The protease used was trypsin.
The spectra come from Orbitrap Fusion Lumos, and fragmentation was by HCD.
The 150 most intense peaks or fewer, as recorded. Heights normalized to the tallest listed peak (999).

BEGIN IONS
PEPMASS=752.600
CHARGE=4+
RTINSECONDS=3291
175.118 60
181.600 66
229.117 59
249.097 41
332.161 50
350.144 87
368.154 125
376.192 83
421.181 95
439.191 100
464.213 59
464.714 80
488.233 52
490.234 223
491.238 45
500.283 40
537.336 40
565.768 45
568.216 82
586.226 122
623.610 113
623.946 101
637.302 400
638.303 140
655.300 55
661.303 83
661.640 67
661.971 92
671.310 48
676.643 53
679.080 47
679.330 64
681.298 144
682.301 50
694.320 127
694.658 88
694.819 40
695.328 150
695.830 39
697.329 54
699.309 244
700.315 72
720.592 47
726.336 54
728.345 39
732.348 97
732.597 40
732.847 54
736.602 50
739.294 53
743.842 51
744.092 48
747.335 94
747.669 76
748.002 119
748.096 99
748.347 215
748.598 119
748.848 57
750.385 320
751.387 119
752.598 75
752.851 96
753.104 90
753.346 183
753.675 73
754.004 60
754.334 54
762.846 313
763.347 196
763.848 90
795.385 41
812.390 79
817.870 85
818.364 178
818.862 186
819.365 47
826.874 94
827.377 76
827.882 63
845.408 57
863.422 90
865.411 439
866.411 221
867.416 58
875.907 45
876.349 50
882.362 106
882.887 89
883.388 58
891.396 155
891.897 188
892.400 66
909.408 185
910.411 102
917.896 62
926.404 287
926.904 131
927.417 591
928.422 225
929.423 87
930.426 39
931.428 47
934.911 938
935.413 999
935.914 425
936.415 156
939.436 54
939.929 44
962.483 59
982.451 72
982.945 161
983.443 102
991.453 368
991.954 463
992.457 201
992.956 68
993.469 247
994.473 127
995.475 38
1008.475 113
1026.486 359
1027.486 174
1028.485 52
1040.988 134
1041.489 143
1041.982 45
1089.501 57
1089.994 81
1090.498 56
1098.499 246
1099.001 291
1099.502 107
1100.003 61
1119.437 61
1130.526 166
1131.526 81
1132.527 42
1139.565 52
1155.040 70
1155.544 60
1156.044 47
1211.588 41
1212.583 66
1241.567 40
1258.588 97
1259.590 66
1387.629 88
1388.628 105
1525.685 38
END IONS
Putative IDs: {"ETHAM(+15.99)LLDVLSEQHEQHQDLFNSNR": 0.99}
PTMs: oxidation on M5; Cleavages seen: 21 of 24; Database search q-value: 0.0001; Order not fixed by the main ion series: E1-H3, S23-N24
Explained peaks:
- 935.413: y(15)^2+ 13C
- 934.911: y(15)^2+
- 927.417: b(8)
- 991.954: y(16)^2+ 13C
- 865.411: y(7)
- 935.914: y(15)^2+ 13C2
- 637.302: y(5)
- 991.453: y(16)^2+
- 1026.486: b(9)
- 750.385: y(6)
- 762.846: y(12)^2+
- 1099.001: y(18)^2+ 13C
- 926.404: y(15)-17^2+
- 993.469: y(8)
- 1098.499: y(18)^2+
- 699.309: b(6)
- 928.422: b(8) 13C
- 490.234: y(4)
- 866.411: y(7) 13C
- 748.347: parent-17^4+
- 992.457: y(16)^2+ 13C2
- 763.347: y(12)^2+ 13C
- 891.897: y(14)^2+ 13C
- 818.862: y(13)-17^2+ 13C
- 909.408: b(8)-18
- 818.364: y(13)-17^2+
- 1027.486: b(9) 13C
- 1130.526: y(9)
- 982.945: y(16)-17^2+
- 936.415: y(15)^2+ 13C3
- 891.396: y(14)^2+
- 681.298: b(6)-18
- 1041.489: y(17)^2+ 13C
- 638.303: y(5) 13C
- 1040.988: y(17)^2+
- 926.904: y(15)-17^2+ 13C
- 694.320: y(11)^2+
- 994.473: y(8) 13C
- 368.154: b(3)
- 586.226: b(5)
- 751.387: y(6) 13C
- 748.598: parent-17^4+ 13C
- 1008.475: b(9)-18
- 623.610: y(15)^3+
- 1099.502: y(18)^2+ 13C2
- 1388.628: y(11) 13C
- 910.411: b(8)-18 13C
- 983.443: y(16)-17^2+ 13C
- 623.946: y(15)^3+ 13C
- 439.191: b(4)
- 748.096: parent-18^4+
- 1258.588: y(10)
- 752.851: parent^4+ 13C
- 421.181: b(4)-18
- 826.874: y(13)^2+
- 661.971: y(16)^3+ 13C2
- 753.104: parent^4+ 13C2
- 763.848: y(12)^2+ 13C2
- 863.422: b(8)-64
- 882.887: y(14)-17^2+
- 1387.629: y(11)
- 929.423: b(8) 13C2
- 350.144: b(3)-18
- 817.870: y(13)-18^2+
- 376.192: y(3)
- 661.303: y(16)^3+
- 568.216: b(5)-18
- 1131.526: y(9) 13C
- 1089.994: y(18)-18^2+ 13C
- 812.390: b(7)
- 827.377: y(13)^2+ 13C
- 752.598: parent^4+
- 700.315: b(6) 13C
- 982.451: y(16)-18^2+
- 1155.040: y(19)^2+
- 992.956: y(16)^2+ 13C3
- 661.640: y(16)^3+ 13C
- 1259.590: y(10) 13C
- 892.400: y(14)^2+ 13C2
- 827.882: y(13)^2+ 13C2
- 1100.003: y(18)^2+ 13C3
- 175.118: y(1)
- 1155.544: y(19)^2+ 13C
- 229.117: int(LD)
- 962.483: b(9)-64
- 464.213: b(8)^2+
- 883.388: y(14)-17^2+ 13C
- 867.416: y(7) 13C2
- 1089.501: y(18)-18^2+
- 748.848: parent-17^4+ 13C2
- 1090.498: y(18)-18^2+ 13C2
- 939.436: b(16)^2+
- 1139.565: b(10)
- 1028.485: b(9) 13C2
- 488.233: y(8)-18^2+
- 332.161: int(AM(+15.99)L)
- 736.602: parent-64^4+
- 682.301: b(6)-18 13C
- 671.310: a(6)
- 1156.044: y(19)^2+ 13C2
- 819.365: y(13)-17^2+ 13C2
- 1041.982: y(17)^2+ 13C2
- 491.238: y(4) 13C
- 565.768: y(9)^2+
- 1132.527: y(9) 13C2
- 1211.588: y(20)^2+
- 694.819: y(11)^2+ 13C
- 1241.567: y(10)-17
- 930.426: b(8) 13C3
- 995.475: y(8) 13C2